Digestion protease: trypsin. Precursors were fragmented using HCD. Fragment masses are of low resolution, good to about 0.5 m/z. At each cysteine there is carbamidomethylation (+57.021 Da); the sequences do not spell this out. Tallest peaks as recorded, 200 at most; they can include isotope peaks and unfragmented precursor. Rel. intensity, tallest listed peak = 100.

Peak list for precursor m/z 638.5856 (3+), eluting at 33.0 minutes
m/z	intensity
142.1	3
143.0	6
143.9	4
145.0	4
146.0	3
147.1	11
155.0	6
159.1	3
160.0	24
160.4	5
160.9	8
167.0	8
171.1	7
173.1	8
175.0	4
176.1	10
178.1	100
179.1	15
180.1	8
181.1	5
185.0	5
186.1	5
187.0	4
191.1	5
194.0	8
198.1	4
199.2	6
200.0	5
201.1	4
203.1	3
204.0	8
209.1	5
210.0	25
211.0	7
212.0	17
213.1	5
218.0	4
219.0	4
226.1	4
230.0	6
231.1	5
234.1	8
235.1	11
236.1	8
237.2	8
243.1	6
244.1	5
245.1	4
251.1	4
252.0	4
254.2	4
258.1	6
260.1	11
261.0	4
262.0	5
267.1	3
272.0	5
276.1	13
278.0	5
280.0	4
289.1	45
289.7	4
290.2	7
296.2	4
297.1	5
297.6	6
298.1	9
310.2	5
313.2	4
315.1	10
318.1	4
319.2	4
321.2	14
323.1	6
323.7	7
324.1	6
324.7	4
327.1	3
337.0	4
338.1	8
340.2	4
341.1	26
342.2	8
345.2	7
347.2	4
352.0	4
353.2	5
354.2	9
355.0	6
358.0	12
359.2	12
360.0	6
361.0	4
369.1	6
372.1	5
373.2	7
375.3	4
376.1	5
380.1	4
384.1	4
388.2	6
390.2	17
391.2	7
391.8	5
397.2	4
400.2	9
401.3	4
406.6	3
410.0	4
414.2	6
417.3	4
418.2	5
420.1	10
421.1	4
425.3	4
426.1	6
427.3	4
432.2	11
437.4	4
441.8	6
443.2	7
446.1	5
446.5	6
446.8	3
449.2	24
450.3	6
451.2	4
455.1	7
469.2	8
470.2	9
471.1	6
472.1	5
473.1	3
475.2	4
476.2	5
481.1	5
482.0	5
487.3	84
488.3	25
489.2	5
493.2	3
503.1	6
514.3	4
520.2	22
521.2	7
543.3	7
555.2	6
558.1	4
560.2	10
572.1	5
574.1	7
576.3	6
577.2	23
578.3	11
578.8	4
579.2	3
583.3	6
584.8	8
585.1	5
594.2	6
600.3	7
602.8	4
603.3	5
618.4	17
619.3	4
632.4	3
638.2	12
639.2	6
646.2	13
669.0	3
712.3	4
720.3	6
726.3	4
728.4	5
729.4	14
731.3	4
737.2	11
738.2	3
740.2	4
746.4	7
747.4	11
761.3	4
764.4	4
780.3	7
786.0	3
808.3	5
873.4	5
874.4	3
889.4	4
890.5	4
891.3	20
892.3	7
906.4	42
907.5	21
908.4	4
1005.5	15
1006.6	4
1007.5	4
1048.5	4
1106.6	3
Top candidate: CCQAGCATVCQMPNEK, 99%
Modified residues: only the fixed ones
Theoretical neutral mass: 1912.7358 Da
Precursor error: -0.4 ppm
Explained intensity: 31%
Cleavages seen: 14 of 15
Explained peaks: 147.1 y1 +K, 276.1 y2 +E, 390.2 y3 +N, 487.3 y4 +P, 618.4 y5 +M, 746.4 y6 +Q, 906.4 y7 +C, 1005.5 y8 +V, 321.2 b2 +CC, 449.2 b3 +Q, 520.2 b4 +A, 577.2 b5 +G, 289.1 b5++, 737.2 b6 +C, 808.3 b7 +A, 584.8 b10++ +TVC, 470.2 y4-NH3, 729.4 y6-NH3, 432.2 b3-NH3, 560.2 b5-NH3, 891.3 b8-H2O, 450.3 b3 isotope, 488.3 y4 isotope, 521.2 b4 isotope, 578.3 b5 isotope, 619.3 y5 isotope, 738.2 b6 isotope, 907.5 y7 isotope, 1006.6 y8 isotope